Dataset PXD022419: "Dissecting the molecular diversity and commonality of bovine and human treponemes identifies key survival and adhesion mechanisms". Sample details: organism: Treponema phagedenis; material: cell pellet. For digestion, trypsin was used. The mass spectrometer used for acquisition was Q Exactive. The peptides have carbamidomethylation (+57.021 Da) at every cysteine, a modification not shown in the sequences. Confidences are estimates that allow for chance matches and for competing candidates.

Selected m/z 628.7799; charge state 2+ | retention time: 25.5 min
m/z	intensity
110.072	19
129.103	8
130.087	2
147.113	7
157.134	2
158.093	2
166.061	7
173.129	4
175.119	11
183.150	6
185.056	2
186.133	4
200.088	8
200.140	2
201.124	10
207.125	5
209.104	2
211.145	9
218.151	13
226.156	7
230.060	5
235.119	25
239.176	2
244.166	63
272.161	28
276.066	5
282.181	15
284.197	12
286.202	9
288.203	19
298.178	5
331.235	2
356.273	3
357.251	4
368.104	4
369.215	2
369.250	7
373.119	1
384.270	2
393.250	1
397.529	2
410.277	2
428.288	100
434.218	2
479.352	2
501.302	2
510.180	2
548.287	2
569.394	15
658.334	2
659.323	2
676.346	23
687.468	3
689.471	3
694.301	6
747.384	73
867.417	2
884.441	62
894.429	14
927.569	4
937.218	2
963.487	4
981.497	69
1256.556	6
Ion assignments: y1 = 175.119; y2 = 288.203; y4 = 548.287; y5 = 676.346; y6 = 747.384; y7 = 884.441; y8 = 981.497; b2 = 276.066; b3 = 373.119; b4 = 510.180; y1-NH3 = 158.093; y5-H2O = 658.334; y5-NH3 = 659.323; y7-NH3 = 867.417; y8-H2O = 963.487; precursor = 1256.556; int PH-CO = 207.125; int HA = 209.104; int PH = 235.119; int PHAQ = 434.218; int PHAQME = 694.301; imm. H = 110.072
Suggested sequence: CDPHAQMEIR (99%)
Chemical formula: C50H81N17O17S2 | Monoisotopic mass: 1255.5438 Da | Cleavages seen: 7 of 9 | Protein match: Flavin-dependent thymidylate synthase (thyX, A0AAE6IWR5) | Residues: 201-210 | Measured neutral mass: 1255.545 Da